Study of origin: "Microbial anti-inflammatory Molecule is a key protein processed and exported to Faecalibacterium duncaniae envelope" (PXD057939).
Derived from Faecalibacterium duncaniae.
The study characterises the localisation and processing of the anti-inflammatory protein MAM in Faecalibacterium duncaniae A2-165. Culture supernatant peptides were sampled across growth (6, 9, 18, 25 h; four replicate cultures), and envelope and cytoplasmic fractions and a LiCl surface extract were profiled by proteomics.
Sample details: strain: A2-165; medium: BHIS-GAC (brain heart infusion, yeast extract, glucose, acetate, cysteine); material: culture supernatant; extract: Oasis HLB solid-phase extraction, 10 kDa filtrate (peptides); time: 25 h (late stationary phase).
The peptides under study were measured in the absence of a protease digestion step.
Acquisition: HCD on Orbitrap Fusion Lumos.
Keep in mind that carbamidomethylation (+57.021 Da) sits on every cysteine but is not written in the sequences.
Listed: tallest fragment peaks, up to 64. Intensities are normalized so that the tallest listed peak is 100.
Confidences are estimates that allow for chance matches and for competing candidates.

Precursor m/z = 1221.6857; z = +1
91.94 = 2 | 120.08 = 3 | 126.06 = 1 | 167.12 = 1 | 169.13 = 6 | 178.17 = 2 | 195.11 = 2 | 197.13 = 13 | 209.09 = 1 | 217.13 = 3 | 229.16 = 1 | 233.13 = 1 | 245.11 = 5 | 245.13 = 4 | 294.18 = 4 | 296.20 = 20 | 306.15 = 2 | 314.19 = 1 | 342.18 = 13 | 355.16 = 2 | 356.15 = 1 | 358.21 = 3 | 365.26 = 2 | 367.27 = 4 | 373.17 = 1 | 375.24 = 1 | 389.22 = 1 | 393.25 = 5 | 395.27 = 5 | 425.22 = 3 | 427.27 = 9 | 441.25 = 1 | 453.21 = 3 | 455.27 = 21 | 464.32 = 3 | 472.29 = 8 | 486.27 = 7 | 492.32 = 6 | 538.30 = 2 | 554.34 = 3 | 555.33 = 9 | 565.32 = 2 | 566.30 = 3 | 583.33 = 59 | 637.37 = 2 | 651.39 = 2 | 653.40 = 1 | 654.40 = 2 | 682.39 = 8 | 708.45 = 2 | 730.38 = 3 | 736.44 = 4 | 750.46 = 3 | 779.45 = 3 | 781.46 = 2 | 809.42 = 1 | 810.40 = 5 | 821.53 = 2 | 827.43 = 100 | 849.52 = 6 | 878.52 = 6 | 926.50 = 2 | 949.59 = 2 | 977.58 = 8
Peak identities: y2 +PE at 245.11; y3 +Q at 373.17; y6 +PFL at 730.38; y7 +P at 827.43; y8 +V at 926.50; b2 +PV at 197.13; b3 +V at 296.20; b4 +V at 395.27; b5 +P at 492.32; b7 +PF at 736.44; b8 +L at 849.52; b9 +Q at 977.58; y3-H2O at 355.16; y7-H2O at 809.42; y7-NH3 at 810.40; a2 at 169.13; a4 at 367.27; a5 at 464.32; a7 at 708.45; a8 at 821.53; a9 at 949.59; PP-CO internal at 167.12; PP internal at 195.11; PF-CO internal at 217.13; PF internal at 245.13; VPP internal at 294.18; PPF internal at 342.18; PFL internal at 358.21; FLQ internal at 389.22; VVPP internal at 393.25; VPPF internal at 441.25; PPFL internal at 455.27; PFLQ internal at 486.27; PPFLQ internal at 583.33; F immonium at 120.08
Shortlist:
1. PVVVPPFLQPE [99%]
Modifications: none
Intensity explained: 79%
Bond coverage: 7 of 10
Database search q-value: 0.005
Source protein: Beta-casein (CSN2, P02666)
Position in protein: 96-106